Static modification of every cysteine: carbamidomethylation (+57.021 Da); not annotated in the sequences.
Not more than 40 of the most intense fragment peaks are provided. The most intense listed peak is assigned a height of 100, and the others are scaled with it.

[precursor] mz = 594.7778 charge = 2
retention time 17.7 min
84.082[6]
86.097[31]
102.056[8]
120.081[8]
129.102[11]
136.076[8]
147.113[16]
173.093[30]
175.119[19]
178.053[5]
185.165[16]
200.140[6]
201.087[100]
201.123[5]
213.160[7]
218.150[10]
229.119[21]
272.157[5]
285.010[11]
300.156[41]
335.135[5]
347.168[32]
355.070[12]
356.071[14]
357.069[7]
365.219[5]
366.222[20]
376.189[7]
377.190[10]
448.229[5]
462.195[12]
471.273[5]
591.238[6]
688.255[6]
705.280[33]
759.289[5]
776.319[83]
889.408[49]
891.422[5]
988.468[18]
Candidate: AEVIANEDGDR
Probability correct: 0.99
Elemental formula: C47H77N15O21 | Mass error: -0.7 ppm | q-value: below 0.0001 | Source protein: Ribosome-associated complex subunit SSZ1 (FUG_LOCUS55239, A0A2H3FXT0) | Residues: 37-47 | Organism: Gibberella zeae | Neutral mass: 1187.541 Da | Residues the ladder does not order: A1-E2, G9-D10
Matched peaks: 175.119 y1, 347.168 y3, 462.195 y4, 591.238 y5, 705.280 y6, 776.319 y7, 889.408 y8, 988.468 y9, 201.087 b2, 300.156 b3, 688.255 y6-NH3, 759.289 y7-NH3, 173.093 a2, 185.165 internal-VI-CO, 201.123 internal-EV-CO, 213.160 internal-VI, 229.119 internal-EV, 86.097 immonium L/I, 102.056 immonium E

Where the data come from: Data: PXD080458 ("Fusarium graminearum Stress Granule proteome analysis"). Biological source: Fusarium graminearum. Conditions of this sample: extract: stress granule-enriched fraction. Proteins were subjected to digestion with trypsin. The mass spectrometer used for acquisition was Q Exactive.